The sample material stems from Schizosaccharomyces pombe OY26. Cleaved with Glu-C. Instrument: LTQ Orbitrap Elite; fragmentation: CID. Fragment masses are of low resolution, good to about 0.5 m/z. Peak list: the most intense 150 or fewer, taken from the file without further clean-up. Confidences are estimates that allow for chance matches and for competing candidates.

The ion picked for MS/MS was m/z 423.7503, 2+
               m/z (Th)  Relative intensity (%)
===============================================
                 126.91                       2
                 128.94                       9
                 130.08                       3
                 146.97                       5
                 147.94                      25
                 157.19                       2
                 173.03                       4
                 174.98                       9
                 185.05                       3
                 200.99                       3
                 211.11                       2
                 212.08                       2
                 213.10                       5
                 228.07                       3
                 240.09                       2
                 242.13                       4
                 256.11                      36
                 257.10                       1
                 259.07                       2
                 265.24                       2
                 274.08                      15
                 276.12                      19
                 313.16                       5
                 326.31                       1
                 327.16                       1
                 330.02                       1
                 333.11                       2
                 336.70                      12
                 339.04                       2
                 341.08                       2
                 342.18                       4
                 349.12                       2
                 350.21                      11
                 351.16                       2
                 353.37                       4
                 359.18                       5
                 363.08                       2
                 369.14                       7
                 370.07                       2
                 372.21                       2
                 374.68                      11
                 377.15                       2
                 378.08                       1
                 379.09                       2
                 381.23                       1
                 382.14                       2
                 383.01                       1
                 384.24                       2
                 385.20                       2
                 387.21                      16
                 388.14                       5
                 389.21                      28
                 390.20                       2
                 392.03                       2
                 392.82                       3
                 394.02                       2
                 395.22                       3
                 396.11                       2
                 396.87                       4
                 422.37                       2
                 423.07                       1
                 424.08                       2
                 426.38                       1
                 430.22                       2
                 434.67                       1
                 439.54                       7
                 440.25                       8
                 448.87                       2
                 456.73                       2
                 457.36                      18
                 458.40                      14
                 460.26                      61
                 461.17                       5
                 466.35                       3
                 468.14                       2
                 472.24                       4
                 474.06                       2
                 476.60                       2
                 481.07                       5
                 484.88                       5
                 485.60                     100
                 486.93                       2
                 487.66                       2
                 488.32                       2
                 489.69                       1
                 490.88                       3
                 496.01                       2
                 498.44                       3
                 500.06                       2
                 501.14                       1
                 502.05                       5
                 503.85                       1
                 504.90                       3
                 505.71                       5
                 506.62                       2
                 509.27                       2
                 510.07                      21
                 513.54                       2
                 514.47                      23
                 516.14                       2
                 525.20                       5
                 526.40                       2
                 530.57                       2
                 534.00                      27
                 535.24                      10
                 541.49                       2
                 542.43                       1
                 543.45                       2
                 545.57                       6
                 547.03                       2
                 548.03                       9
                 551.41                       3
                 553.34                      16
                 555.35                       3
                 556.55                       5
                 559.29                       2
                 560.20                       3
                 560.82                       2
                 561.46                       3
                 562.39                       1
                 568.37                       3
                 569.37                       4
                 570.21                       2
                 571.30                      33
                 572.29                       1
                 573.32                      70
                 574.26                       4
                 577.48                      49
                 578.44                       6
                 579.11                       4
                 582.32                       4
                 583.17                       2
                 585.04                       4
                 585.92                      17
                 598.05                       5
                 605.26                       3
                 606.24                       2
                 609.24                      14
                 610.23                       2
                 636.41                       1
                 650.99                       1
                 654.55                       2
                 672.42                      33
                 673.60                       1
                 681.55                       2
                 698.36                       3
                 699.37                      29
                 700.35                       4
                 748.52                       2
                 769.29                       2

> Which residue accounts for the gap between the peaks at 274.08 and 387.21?
Between the peaks lies a gap of 113.13, matching leucine or isoleucine (L/I), for which the residue mass is 113.08.

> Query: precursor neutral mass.
Mass (neutral) 845.486 Da, computed as (m/z − 1.00728) × 2.

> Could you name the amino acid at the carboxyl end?
Residue: glutamate (E).

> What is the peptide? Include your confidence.
SSVLALKE
Confidence: secure

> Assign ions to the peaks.
m/z 573.32: y5
m/z 460.26: y4
m/z 256.11: b3-H2O
m/z 672.42: y6
m/z 571.30: b6
m/z 699.37: b7
m/z 389.21: y3
m/z 147.94: y1
m/z 276.12: y2
m/z 387.21: b4
m/z 553.34: b6-H2O
m/z 274.08: b3
m/z 336.70: y6 2+
m/z 350.21: b7 2+
m/z 174.98: b2
m/z 440.25: b5-H2O
m/z 369.14: b4-H2O
m/z 461.17: y4 isotope
m/z 388.14: b4 isotope
m/z 574.26: y5 isotope
m/z 700.35: b7 isotope
m/z 555.35: y5-H2O
m/z 390.20: y3 isotope
m/z 259.07: y2-NH3
m/z 370.07: b4-H2O isotope
m/z 572.29: b6 isotope
m/z 673.60: y6 isotope

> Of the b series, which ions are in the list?
b2, b3, b4, b6 and b7.

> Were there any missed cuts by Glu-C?
Missed cleavages: none.